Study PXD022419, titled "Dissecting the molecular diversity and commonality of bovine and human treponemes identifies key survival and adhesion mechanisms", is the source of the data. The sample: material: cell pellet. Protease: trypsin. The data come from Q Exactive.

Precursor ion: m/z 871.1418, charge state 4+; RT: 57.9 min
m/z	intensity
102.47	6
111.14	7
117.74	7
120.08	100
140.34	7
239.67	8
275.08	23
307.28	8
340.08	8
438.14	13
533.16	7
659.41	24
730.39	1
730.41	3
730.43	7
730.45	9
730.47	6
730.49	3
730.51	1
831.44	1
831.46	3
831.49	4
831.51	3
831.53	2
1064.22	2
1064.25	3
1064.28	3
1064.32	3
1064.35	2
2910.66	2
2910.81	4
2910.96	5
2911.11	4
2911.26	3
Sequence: C[Carbamidomethyl]NYNPEKDKDNDPYFEDAFAGC[Carbamidomethyl]TALTAGGIK
Confidence: toss-up, 60%
Next best: another sequence or form [toss-up, 40%]
Measured neutral mass: 3480.538 Da
Peak annotations: 120.08 -> F immonium | 275.08 -> b2 | 438.14 -> b3 | 659.41 -> y7 | 730.45 -> y8 | 831.49 -> y9